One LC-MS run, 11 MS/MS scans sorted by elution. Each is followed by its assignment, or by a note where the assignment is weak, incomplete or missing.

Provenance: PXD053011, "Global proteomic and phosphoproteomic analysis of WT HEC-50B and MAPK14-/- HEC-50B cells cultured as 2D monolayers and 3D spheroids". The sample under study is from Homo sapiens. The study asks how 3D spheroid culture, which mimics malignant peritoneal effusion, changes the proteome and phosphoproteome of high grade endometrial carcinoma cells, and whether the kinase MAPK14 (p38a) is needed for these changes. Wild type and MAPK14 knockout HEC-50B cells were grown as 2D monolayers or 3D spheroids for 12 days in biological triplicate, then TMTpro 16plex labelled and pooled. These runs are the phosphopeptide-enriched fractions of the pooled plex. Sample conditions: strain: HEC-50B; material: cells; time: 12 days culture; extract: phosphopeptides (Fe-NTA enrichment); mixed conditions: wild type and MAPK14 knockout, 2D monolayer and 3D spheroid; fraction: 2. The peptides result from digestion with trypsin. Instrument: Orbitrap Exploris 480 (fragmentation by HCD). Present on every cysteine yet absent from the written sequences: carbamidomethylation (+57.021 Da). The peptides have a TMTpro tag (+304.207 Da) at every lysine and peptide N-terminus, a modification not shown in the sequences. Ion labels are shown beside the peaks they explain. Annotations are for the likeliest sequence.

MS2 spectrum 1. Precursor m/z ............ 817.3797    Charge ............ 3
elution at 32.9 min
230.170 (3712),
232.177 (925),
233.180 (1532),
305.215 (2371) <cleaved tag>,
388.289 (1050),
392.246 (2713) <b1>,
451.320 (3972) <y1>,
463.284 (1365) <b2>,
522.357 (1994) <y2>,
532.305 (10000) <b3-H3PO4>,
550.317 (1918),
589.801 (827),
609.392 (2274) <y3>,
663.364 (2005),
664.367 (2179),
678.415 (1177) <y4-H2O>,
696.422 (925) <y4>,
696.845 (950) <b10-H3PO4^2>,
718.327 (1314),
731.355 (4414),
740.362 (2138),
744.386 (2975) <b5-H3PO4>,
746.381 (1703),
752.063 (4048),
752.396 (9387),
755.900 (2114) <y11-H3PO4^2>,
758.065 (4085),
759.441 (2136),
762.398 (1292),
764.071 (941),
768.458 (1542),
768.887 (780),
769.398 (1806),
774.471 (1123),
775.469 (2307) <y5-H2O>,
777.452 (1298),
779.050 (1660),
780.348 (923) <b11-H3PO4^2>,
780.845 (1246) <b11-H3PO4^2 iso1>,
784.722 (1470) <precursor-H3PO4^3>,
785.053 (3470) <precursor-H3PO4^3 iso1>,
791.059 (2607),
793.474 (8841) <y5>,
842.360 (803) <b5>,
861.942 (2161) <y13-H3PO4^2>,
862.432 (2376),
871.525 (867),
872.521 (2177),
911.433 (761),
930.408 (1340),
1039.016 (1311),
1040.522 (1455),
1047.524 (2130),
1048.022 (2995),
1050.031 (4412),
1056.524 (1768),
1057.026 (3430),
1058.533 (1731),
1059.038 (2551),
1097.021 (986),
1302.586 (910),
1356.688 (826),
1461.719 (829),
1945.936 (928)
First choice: SAS(+79.97)PDYNRTNS(+79.97)PSSAK
ID confidence: 98%

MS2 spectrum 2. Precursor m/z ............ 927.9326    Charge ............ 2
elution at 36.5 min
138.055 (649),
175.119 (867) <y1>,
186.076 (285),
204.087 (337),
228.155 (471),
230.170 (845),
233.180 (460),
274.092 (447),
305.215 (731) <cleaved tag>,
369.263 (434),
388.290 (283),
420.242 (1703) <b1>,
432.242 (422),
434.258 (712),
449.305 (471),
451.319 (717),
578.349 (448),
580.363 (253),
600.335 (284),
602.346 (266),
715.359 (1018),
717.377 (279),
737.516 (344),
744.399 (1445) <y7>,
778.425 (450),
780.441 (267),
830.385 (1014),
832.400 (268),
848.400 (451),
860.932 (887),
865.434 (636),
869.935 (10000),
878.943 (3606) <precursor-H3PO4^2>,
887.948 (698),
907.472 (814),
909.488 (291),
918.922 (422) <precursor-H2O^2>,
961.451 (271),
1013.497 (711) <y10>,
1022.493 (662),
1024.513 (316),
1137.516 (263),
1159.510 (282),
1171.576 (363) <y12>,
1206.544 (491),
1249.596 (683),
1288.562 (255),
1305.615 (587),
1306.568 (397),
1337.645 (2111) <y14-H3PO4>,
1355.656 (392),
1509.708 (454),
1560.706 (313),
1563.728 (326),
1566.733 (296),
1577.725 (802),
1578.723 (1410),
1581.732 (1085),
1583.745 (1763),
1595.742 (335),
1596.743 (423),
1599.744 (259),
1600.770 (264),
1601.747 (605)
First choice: DPS(+79.97)ASPGDAGEQAIR
ID confidence: 55%
Alternative assignments: DPSAS(+79.97)PGDAGEQAIR (35%)

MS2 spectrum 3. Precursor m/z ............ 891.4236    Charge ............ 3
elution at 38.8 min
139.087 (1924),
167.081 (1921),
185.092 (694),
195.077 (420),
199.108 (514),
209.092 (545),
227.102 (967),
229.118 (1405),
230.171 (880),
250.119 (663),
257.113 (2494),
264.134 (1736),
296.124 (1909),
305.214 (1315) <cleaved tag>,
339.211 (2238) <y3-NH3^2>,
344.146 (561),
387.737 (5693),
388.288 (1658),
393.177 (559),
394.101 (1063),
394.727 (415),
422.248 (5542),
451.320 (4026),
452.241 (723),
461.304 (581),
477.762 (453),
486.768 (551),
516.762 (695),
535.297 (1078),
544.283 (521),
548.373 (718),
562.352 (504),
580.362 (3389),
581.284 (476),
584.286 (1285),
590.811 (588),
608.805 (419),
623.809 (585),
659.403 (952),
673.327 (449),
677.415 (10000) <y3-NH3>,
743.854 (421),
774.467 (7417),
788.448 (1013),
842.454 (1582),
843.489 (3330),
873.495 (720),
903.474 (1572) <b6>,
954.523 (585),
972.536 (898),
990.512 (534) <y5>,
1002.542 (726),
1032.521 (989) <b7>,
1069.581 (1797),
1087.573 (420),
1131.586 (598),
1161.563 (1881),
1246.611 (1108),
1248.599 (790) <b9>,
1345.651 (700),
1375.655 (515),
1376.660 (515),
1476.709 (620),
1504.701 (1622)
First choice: QSSQPAETDSM(+15.99)SLS(+79.97)EKSR
ID confidence: 30%
Alternative assignments: QSSQPAETDS(+79.97)M(+15.99)SLSEKSR (15%); QSSQPAETDSM(+15.99)S(+79.97)LSEKSR (15%); anything else (40%)

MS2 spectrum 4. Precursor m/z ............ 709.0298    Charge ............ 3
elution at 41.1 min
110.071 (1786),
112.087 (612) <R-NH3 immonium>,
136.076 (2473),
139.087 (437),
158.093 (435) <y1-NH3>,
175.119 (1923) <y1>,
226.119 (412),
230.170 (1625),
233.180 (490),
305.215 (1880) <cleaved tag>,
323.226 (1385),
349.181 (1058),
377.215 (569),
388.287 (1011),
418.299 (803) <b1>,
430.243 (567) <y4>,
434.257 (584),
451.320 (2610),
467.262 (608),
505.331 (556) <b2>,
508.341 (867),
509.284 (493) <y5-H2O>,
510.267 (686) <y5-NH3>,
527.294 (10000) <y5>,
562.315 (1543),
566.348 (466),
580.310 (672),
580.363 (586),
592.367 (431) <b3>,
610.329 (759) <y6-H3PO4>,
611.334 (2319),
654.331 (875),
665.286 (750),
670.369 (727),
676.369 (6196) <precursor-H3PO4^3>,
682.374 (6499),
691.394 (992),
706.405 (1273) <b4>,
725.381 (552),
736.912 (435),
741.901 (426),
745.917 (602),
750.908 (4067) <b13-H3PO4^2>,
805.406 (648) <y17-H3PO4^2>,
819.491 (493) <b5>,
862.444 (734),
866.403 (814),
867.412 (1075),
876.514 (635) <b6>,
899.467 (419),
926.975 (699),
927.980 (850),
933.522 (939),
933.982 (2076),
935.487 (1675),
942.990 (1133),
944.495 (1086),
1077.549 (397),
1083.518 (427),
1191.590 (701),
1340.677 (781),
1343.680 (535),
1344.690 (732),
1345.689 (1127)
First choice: LSSNLGGPGSSRT(+79.97)PPTGR
ID confidence: 98%

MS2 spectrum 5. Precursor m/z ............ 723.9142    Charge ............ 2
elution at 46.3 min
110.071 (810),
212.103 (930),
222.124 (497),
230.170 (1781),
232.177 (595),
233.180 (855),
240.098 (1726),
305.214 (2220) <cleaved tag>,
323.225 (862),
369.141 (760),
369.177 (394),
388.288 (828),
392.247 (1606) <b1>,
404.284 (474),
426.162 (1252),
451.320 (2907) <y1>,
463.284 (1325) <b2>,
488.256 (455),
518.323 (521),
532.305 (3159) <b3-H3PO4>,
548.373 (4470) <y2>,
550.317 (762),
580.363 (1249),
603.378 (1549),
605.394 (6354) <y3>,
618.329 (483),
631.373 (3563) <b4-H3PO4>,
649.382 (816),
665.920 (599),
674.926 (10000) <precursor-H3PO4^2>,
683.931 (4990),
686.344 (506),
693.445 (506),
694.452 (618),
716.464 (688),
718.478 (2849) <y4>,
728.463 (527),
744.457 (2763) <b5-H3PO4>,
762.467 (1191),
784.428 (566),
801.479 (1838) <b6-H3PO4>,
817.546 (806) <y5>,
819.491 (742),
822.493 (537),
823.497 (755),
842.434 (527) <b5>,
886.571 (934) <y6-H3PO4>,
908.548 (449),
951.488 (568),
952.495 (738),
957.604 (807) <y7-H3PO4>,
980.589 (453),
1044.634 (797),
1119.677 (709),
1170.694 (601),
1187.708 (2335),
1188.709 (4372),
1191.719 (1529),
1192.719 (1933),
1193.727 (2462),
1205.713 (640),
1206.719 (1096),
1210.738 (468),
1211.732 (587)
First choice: SAS(+79.97)VLGPK
ID confidence: 99%

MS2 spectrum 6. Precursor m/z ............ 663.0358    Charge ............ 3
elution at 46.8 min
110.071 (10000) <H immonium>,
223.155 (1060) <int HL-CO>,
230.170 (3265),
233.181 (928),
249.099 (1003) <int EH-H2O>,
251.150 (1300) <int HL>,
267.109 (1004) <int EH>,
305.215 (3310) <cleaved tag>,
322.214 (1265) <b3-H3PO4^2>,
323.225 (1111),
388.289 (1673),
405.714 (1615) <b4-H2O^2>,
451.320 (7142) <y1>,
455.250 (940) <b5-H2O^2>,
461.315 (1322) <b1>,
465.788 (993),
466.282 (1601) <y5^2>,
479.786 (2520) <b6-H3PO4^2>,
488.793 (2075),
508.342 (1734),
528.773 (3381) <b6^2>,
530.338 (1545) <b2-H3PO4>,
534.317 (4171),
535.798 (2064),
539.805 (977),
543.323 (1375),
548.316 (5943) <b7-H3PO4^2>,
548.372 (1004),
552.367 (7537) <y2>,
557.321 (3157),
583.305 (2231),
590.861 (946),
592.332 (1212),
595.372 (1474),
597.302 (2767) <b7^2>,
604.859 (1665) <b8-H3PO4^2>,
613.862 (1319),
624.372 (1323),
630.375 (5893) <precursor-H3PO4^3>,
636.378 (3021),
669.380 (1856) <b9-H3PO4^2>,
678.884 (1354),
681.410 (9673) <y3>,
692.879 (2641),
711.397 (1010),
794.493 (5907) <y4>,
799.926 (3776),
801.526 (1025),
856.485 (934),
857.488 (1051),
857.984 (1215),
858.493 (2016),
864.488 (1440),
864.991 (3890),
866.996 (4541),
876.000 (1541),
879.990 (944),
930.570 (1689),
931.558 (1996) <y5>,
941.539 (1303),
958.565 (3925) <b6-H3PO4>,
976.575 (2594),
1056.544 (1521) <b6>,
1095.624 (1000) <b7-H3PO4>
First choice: RS(+79.97)LSVEHLETK
ID confidence: 95%

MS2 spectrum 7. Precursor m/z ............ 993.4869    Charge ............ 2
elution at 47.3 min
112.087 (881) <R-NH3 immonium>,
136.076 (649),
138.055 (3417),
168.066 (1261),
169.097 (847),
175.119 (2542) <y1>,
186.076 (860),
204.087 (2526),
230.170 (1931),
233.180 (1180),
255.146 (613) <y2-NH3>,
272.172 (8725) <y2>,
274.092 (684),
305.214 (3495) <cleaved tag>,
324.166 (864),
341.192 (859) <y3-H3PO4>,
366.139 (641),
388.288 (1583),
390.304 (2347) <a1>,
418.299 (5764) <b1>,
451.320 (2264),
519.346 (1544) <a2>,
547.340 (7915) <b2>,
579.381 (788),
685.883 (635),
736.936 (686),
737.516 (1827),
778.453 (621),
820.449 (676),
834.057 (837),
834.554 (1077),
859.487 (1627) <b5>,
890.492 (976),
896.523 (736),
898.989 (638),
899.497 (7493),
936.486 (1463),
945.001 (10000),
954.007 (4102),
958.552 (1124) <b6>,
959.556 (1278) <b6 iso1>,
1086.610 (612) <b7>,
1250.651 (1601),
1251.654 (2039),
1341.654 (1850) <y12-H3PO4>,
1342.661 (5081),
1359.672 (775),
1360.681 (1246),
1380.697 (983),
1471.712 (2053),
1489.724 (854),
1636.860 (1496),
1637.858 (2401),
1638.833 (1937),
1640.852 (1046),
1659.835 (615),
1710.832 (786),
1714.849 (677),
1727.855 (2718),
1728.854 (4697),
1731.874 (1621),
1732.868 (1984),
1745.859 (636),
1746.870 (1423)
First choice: LEPTNVQTVTCS(+79.97)PR
ID confidence: 95%

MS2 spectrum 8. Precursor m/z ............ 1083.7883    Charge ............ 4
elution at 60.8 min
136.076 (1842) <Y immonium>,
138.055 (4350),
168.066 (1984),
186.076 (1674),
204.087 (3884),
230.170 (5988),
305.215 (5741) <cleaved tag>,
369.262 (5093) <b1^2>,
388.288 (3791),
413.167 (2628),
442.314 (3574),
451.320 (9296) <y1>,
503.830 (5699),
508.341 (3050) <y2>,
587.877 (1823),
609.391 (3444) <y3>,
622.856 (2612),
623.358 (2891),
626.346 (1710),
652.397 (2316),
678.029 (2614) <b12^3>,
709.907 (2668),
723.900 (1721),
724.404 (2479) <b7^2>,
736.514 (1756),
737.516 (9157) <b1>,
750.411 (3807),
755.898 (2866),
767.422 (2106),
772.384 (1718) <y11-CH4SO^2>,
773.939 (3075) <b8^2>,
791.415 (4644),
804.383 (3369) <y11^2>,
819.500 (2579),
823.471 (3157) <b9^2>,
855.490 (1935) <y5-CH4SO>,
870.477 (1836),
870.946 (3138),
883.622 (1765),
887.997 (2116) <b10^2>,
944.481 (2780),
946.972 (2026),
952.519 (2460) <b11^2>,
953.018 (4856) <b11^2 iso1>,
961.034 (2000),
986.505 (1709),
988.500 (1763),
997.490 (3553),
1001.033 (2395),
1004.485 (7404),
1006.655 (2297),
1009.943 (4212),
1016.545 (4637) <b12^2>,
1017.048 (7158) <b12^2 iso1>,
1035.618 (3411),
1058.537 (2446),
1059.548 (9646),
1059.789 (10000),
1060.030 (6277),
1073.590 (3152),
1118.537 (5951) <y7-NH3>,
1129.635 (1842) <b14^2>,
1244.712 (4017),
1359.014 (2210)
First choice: KDIDHETVVEEQIIGENS(+79.97)PPDYSEYM(+15.99)TGK
ID confidence: 55%
Alternative assignments: KDIDHETVVEEQIIGENSPPDYSEY(+79.97)M(+15.99)TGK (15%); KDIDHETVVEEQIIGENSPPDY(+79.97)SEYM(+15.99)TGK (15%); anything else (15%)

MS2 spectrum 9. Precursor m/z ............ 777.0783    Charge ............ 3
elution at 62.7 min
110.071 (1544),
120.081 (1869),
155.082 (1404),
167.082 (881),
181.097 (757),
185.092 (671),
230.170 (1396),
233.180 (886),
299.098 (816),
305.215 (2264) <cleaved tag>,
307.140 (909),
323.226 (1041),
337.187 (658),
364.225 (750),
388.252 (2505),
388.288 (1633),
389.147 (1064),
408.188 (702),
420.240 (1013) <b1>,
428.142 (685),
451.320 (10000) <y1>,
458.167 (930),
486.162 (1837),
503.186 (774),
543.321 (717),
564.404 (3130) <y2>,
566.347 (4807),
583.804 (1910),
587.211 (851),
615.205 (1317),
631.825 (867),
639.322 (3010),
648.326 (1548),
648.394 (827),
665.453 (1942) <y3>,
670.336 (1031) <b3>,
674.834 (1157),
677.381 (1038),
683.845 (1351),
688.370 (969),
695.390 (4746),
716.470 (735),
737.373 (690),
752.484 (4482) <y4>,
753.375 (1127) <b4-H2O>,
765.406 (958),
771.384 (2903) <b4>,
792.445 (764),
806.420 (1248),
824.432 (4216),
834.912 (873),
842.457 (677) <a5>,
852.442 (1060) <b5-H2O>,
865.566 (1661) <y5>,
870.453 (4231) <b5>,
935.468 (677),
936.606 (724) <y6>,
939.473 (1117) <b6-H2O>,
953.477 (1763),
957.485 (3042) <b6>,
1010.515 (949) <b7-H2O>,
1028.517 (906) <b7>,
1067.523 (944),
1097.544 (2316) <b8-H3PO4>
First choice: DYSTVSAS(+79.97)PTALSTLK
ID confidence: 95%
Alternative assignments: DYSTVSASPT(+79.97)ALSTLK (5%)

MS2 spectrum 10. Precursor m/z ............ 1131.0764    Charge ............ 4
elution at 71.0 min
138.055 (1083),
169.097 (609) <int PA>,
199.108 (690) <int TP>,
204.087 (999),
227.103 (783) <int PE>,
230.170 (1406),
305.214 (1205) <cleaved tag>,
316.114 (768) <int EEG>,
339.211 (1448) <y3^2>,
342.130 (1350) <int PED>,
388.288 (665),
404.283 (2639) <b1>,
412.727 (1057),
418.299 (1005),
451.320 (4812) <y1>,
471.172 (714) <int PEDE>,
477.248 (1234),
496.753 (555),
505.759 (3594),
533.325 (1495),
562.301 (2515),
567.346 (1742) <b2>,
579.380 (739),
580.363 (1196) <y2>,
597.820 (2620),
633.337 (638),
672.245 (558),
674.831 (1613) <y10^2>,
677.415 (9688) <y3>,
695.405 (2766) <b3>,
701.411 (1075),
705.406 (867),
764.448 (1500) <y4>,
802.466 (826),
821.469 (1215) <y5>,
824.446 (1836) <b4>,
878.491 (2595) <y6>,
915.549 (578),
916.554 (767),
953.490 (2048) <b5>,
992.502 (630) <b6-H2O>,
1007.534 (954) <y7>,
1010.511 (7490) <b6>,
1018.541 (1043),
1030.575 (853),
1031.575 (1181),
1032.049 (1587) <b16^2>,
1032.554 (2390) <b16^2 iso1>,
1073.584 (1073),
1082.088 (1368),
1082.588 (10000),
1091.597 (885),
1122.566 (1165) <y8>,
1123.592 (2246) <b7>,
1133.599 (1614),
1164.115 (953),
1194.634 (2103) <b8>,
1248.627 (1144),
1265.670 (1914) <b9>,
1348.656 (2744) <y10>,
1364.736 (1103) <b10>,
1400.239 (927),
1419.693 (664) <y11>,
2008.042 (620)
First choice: VYQEEGLAAVCTPALRPPS(+79.97)PGPVLSQAPEDEGGSPEK
ID confidence: 70%
Alternative assignments: VYQEEGLAAVCTPALRPPSPGPVLS(+79.97)QAPEDEGGSPEK (15%); anything else (15%)

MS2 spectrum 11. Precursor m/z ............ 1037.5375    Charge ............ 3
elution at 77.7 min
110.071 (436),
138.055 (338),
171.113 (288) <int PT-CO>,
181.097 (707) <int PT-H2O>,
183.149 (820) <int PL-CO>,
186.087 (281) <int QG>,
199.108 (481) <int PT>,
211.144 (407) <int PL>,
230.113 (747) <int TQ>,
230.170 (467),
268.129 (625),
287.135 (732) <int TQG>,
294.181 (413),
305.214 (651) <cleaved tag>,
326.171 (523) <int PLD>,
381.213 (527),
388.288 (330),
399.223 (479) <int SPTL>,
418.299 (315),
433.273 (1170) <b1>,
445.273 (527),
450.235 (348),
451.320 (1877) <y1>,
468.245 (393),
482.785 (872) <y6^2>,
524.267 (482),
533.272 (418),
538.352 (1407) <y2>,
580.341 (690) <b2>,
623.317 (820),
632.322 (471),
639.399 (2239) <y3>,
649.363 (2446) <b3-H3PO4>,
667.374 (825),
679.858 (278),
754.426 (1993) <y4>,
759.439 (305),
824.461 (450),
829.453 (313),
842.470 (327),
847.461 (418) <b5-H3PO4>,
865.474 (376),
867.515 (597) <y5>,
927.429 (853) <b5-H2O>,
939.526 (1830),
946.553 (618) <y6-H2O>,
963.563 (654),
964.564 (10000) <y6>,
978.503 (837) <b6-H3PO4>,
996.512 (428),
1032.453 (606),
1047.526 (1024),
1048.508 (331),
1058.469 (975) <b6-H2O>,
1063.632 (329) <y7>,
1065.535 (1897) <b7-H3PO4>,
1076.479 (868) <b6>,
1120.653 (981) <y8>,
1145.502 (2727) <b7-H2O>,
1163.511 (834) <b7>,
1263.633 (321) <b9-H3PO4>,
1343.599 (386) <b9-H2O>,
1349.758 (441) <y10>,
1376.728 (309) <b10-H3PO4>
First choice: QFS(+79.97)PTMSPTLSSITQGVPLDTSK
ID confidence: 90%
Alternative assignments: QFSPTMS(+79.97)PTLSSITQGVPLDTSK (5%)